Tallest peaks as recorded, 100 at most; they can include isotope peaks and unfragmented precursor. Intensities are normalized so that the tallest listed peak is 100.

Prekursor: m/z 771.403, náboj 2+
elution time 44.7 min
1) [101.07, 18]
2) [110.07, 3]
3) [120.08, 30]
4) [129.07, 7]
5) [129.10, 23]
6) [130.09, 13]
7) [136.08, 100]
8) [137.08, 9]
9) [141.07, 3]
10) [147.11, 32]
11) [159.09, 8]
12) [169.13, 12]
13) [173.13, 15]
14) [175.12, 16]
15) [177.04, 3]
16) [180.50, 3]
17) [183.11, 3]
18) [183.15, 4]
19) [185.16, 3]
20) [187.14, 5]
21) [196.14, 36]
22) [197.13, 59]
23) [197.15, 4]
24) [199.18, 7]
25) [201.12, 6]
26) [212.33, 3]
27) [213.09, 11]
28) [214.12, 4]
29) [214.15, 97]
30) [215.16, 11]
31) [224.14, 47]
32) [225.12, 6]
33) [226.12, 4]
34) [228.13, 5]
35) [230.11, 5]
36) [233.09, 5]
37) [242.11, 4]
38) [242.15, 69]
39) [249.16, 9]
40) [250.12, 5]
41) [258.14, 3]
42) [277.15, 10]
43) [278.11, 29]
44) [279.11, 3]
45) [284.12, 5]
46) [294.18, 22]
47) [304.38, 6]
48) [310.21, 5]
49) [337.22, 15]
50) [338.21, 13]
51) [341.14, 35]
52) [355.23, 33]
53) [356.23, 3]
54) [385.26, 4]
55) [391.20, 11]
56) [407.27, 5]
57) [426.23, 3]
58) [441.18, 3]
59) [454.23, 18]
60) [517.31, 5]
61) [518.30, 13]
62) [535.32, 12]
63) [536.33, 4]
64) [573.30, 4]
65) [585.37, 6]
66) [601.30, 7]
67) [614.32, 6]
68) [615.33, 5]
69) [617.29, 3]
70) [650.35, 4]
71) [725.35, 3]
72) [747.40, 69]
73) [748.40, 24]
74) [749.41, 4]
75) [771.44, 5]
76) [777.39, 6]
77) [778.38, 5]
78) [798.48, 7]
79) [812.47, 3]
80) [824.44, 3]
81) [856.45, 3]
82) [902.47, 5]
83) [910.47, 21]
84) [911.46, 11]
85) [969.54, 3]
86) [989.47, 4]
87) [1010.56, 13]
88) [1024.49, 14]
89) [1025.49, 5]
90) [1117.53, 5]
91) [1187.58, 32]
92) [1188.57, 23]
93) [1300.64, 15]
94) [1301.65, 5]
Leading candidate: QLIYNYPDQLFK 65%; QLIYNYPDQIFK 35%
Measured neutral mass: 1540.791 Da
Annotated peaks (first sequence): 101.07 is a1, 120.08 is Imm-F, 129.10 is y1-18, 130.09 is y1-17, 136.08 is Imm-Y, 137.08 is Imm-Y M+1, 147.11 is y1, 213.09 is int PD, 214.15 is a2, 215.16 is a2 M+1, 224.14 is b2-18, 225.12 is b2-17, 242.15 is b2, 250.12 is int YN-28, 277.15 is y2-17, 278.11 is int YN, 279.11 is int YN M+1, 294.18 is y2, 337.22 is b3-18, 338.21 is b3-17, 341.14 is int PDQ, 355.23 is b3, 356.23 is b3 M+1, 391.20 is int IYN, 407.27 is y3, 441.18 is int YNY, 454.23 is int PDQL, 517.31 is y4-18, 518.30 is b4, 535.32 is y4, 601.30 is int PDQLF, 614.32 is b5-18, 650.35 is y5, 747.40 is y6, 748.40 is y6 M+1, 749.41 is y6 M+2, 777.39 is b6-18, 910.47 is y7, 989.47 is b8-18, 1117.53 is b9-18, 1187.58 is y9, 1188.57 is y9 M+1, 1300.64 is y10, 1301.65 is y10 M+1

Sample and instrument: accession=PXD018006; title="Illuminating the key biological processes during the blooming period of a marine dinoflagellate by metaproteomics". Source organism: Prorocentrum donghaiense. Protease: trypsin. Fragmentation was carried out by HCD, with Q Exactive HF as the instrument.